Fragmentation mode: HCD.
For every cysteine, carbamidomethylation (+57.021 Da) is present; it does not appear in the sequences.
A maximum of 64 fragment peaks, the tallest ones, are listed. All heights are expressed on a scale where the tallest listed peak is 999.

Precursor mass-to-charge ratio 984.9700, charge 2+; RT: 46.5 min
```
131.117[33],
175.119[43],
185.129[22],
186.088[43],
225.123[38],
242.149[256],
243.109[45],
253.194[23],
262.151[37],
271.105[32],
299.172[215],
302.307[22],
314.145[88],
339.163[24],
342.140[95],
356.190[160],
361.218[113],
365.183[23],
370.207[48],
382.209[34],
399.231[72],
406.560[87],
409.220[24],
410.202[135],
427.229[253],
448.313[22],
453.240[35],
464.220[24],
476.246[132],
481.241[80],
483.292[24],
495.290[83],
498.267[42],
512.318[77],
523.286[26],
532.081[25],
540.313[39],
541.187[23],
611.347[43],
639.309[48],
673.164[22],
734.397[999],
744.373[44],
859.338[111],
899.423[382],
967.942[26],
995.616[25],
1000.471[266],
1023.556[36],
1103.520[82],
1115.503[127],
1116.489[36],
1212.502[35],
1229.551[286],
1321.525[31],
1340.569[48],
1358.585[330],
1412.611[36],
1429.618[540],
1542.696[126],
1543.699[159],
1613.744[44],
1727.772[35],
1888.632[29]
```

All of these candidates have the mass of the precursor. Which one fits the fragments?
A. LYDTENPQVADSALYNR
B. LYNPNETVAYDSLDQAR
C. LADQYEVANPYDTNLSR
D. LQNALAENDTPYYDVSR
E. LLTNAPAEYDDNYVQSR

D fits best. Ion matches (b and y): 1 for A, 1 for B, 3 for C, 19 for D and 2 for E.

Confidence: 0.99
Interpreted peaks: 1429.618: y12, 899.423: y7, 1358.585: y11, 1229.551: y10, 1000.471: y8, 242.149: b2, 427.229: b4, 299.172: int. NAL, 356.190: b3, 1543.699: y13+i, 410.202: b4-NH3, 476.246: y4, 1115.503: y9, 1542.696: y13, 361.218: y3, 314.145: int. QNA, 512.318: a5, 399.231: a4, 639.309: y5, 1340.569: y11-H2O, 370.207: int. NALA, 243.109: int. QN, 1613.744: y14, 186.088: int. NA, 175.119: y1, 611.347: b6, 540.313: b5, 225.123: b2-NH3, 262.151: y2, 1727.772: y15, 523.286: b5-NH3, 409.220: b4-H2O, 339.163: b3-NH3, 185.129: int. AL